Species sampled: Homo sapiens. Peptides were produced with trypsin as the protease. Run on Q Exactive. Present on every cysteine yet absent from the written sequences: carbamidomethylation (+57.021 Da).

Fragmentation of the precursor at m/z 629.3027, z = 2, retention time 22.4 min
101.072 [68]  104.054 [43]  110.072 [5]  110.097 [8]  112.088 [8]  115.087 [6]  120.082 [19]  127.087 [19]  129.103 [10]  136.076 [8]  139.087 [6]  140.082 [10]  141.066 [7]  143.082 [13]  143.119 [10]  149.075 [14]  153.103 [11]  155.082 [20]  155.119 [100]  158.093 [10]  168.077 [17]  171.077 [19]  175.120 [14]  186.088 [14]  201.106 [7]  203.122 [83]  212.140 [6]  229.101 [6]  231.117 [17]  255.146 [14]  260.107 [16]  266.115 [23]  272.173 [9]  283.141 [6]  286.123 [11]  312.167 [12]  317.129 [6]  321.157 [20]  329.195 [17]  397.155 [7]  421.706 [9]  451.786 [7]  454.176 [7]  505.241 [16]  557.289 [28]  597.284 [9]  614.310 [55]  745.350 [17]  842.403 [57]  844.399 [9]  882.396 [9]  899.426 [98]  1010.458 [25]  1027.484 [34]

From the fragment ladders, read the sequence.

The precursor appears at m/z 629.3027 with charge 2+; its neutral mass is 1256.591 Da.

y series from the C-terminal end, starting value H2O + H+ (19.018):
y1 175.120: +156.102 = R
y2 272.173: +97.053 = P
y3 329.195: +57.022 = G
y5 557.289: +228.094 = possibly D + L/I, or E + V, or M + P, or N + N (order not shown)
y6 614.310: +57.021 = G
y7 745.350: +131.040 = M
y8 842.403: +97.053 = P
y9 899.426: +57.023 = G
y10 1027.484: +128.058 = Q
From the last y ion to the intact peptide (MH+): 230.11 = possibly M + V (order not shown)

From these steps alone: <230.11>QGPMG<228.094>GPR.

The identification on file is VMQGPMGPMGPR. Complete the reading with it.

VM accounts for the 230.11 gap (calc. 230.109).
PM accounts for the 228.094 gap (calc. 228.093).
Its calculated mass is 1256.583 Da, and the precursor gives 1256.591.

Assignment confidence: 0.99
Ions assigned: 899.426 y9, 203.122 a2, 101.072 imm. Q, 842.403 y8, 614.310 y6, 104.054 imm. M, 1027.484 y10, 557.289 y5, 1010.458 y10-NH3, 155.082 internal GP, 127.087 internal GP-CO, 231.117 b2, 329.195 y3, 745.350 y7, 260.107 internal MQ, 175.120 y1, 186.088 internal QG, 255.146 y2-NH3, 312.167 y3-NH3, 286.123 internal GPM, 158.093 y1-NH3, 882.396 y9-NH3, 272.173 y2, 421.706 y8²⁺, 597.284 y6-NH3, 112.088 imm. R-NH3, 201.106 internal PM-CO, 317.129 internal MQG, 283.141 internal QGP, 229.101 internal PM